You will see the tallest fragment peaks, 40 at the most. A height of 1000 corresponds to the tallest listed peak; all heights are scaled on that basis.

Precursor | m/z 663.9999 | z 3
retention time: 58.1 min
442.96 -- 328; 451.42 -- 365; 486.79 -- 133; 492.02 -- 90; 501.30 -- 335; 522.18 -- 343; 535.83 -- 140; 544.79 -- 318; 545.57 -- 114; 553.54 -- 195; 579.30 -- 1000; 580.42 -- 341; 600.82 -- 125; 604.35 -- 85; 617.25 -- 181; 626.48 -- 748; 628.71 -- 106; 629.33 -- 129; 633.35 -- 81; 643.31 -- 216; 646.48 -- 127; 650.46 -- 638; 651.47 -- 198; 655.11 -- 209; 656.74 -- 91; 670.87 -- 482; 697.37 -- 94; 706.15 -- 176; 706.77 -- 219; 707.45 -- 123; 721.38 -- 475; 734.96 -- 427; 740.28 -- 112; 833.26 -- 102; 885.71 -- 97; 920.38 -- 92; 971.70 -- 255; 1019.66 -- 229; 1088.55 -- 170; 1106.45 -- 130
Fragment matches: {"y4": 451.42, "y5": 522.18, "y7": 650.46, "y8": 721.38, "y9++": 442.96, "y10": 971.70, "y11++": 535.83, "b5": 833.26, "b6": 920.38, "b7": 1019.66, "b8": 1106.45, "b10++": 670.87, "b11++": 706.77, "b12++": 734.96, "b8-H2O": 1088.55, "b8-H2O++": 544.79, "b9-H2O++": 626.48, "b11-H2O++": 697.37, "y6 or y12++": 579.30, "y7 iso1": 651.47}
Suggested sequence: [TMT6plex]-SWQDSSVSYAAGALT[Dehydrated]VH [85%]
Modifications: a TMT 6/10/11-plex tag on the N-terminus and dehydration on T15; Calculated monoisotopic mass: 1988.9795 Da; Precursor mass error: -0.8 ppm; Share of listed intensity explained: 69%; Source protein: Protein MEMO1 (Memo1, Q91VH6); Residues: 281-297; Protein's organism: Mus musculus; Measured neutral mass: 1988.978 Da

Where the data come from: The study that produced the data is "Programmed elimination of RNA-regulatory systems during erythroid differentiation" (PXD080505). Organisms in this study: Homo sapiens and Mus musculus. The study asks how the CTLH (GID) ubiquitin ligase complex, directed by YPEL5, eliminates RNA-regulatory proteins during late erythropoiesis. These runs are the 12 basic reversed-phase fractions of one TMT-multiplexed proteomics experiment on sorted blood reticulocytes, apparently comparing mice deficient in UBE2H or MAEA (CTLH pathway components) with controls. Sorted reticulocytes lysed in urea, reduced/alkylated, chloroform-methanol precipitated, Trypsin/LysC digested, TMT labeled, pooled, basic pH reversed-phase fractionated (12 fractions), nanoLC on Accucore C18, Orbitrap Lumos/Ascend with FAIMS in SPS-MS3 mode. Conditions of this sample: material: sorted blood reticulocytes; method: TMT multiplexed, SPS-MS3 with FAIMS; fraction: BPRP fraction 05. Protease: trypsin. MS/MS fragmentation: CID. Fragment m/z values are accurate only to about 0.5.